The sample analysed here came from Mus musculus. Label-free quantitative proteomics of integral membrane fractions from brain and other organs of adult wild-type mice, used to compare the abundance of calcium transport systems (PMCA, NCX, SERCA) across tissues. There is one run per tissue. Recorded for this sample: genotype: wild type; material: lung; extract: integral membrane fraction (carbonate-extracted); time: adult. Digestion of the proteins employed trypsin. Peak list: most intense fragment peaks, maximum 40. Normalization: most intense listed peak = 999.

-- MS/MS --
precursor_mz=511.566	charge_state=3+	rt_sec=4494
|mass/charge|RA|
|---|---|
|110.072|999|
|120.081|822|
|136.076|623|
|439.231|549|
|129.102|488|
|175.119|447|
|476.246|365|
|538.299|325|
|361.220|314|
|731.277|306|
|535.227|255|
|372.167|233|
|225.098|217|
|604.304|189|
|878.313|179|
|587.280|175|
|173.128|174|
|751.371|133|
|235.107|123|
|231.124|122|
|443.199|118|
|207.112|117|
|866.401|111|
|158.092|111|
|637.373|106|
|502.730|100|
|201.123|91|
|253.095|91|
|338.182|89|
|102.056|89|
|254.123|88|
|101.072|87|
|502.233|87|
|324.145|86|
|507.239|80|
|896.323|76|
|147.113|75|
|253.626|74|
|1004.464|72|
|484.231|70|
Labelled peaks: 175.119 = y1, 338.182 = y2, 439.231 = y3, 538.299 = y4, 637.373 = y5, 896.323 = b7, 158.092 = y1-NH3, 731.277 = b6-H2O, 878.313 = b7-H2O, 102.056 = a1, 173.128 = internal-VT-CO, 201.123 = internal-VT, 110.072 = H immonium, 120.081 = F immonium, 136.076 = Y immonium
Likeliest peptide: EDFHYGM[Oxidation]VVTYR [probable]
Molecular formula: C69H97N17O21S; Calculated mass: 1531.6766 Da; Bonds covered: 5 of 11; Taxon: Mus musculus; Order not fixed by the main ion series: E1-M7